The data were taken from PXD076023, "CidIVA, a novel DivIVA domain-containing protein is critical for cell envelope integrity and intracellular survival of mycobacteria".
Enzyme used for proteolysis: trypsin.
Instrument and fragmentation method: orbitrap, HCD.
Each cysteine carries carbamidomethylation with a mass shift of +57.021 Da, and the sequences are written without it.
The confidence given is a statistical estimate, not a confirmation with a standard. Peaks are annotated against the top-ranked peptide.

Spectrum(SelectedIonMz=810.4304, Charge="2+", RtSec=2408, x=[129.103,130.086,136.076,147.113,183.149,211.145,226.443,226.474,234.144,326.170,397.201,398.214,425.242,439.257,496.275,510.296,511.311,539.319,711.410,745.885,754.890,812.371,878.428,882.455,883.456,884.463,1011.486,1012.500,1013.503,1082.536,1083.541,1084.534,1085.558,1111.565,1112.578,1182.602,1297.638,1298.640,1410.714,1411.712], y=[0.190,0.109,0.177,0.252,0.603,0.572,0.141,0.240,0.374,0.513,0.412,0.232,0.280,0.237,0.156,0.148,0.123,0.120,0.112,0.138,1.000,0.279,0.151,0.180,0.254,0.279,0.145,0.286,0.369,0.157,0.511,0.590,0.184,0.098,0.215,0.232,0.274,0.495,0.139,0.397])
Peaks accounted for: y1 = 147.113, y2 = 234.144, y3 = 397.201, y4 = 510.296, y8 = 882.455, y10 = 1082.536, b2 = 211.145, b4 = 439.257, b10 = 1011.486, y1-H2O = 129.103, y1-NH3 = 130.086, a2 = 183.149, int PLD = 326.170, int PLDV = 425.242, int PLDVA = 496.275, imm(Y) = 136.076
Top candidate: IPLDVAEGDTVIYSK, 99%
Molecular formula: C73H118N16O25
Monoisotopic mass: 1618.8454 Da
Precursor mass error: +0.5 ppm
Explained intensity: 40%
Bond coverage: 9 of 14